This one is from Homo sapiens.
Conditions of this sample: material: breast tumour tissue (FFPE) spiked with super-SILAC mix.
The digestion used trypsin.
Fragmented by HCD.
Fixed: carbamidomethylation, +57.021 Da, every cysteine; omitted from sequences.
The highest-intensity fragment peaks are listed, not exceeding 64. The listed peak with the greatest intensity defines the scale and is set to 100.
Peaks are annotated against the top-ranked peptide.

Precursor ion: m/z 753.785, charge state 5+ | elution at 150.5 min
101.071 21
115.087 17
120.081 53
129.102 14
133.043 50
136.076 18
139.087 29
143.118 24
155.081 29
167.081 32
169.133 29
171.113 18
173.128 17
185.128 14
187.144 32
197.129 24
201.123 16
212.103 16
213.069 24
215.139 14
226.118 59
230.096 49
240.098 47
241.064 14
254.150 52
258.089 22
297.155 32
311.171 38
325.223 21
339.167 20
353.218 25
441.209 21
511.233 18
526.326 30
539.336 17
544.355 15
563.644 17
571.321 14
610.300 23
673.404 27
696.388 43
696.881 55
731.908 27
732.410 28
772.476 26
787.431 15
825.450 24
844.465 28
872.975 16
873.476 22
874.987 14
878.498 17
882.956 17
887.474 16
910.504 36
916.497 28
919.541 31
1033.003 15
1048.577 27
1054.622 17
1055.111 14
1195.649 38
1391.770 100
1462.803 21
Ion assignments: immonium Q at 101.071 | immonium F at 120.081 | y1-H2O at 129.102 | a1 at 133.043 | a2 at 230.096 | internal PGV at 254.150 | b2 at 258.089 | internal PQA at 297.155 | internal PGVV at 353.218 | b5 at 511.233 | y4 at 544.355 | b6 at 610.300 | y5 at 673.404 | y11++ at 696.388 | y12++ at 731.908 | y12++ isotope at 732.410 | y6 at 772.476 | y13-NH3++ at 787.431 | y14++ at 844.465 | y15++ at 872.975 | y15++ isotope at 873.476 | y16++ at 916.497 | y7 at 919.541 | y8 at 1048.577 | y9 at 1195.649 | y11 at 1391.770 | y12 at 1462.803
Proposed peptide: CPPGVVPACHNSKDTVTISGPQAPVFEFVEQLRK (90%)
Chemical formula: C166H262N46O50S2
Monoisotopic mass: 3763.8814 Da
Bond coverage: 14 of 33
Protein match: Fatty acid synthase (FASN, P49327)
Taxon: Homo sapiens
Precursor neutral mass: 3763.889 Da
Residues the ladder does not order: C1-P2, P3-V5, P7-I18, P21-Q22, P24-V25, Q31-K34